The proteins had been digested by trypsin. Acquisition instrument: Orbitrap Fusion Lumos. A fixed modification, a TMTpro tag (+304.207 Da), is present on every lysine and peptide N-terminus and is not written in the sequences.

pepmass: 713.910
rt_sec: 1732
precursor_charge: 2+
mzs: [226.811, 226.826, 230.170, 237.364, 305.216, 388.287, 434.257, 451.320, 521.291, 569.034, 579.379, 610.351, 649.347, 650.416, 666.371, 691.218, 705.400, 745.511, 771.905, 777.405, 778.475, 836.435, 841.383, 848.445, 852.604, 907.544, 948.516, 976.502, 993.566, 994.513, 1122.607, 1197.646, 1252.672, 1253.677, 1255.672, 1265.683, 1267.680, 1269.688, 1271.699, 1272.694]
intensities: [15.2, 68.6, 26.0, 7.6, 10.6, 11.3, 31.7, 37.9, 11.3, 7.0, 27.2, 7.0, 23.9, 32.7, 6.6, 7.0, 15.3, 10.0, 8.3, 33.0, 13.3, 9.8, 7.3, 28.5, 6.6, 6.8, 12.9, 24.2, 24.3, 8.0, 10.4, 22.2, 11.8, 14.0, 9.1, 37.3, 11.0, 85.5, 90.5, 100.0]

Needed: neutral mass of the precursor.
Computed: 1425.805 Da. Method: (m/z − 1.00728) × 2.

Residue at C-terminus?
Residue: lysine (K).

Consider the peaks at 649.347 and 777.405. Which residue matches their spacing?
Peak-to-peak difference 128.058; matches glutamine (Q), residue mass 128.059.

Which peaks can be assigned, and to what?
y1 at 451.320; y2 at 579.379; y3 at 650.416; y4 at 778.475; y6 at 993.566; b1 at 434.257; b2 at 521.291; b3 at 649.347; b4 at 777.405; b5 at 848.445; b6 at 976.502; prec-NH3^2+ at 705.400; tag ion at 305.216

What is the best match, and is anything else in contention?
{"ESQQAQK": "almost certain, 99%"}

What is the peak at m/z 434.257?
m/z 434.257: b1, the first residue (E), charge 1+.

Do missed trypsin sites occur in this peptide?
Zero missed sites.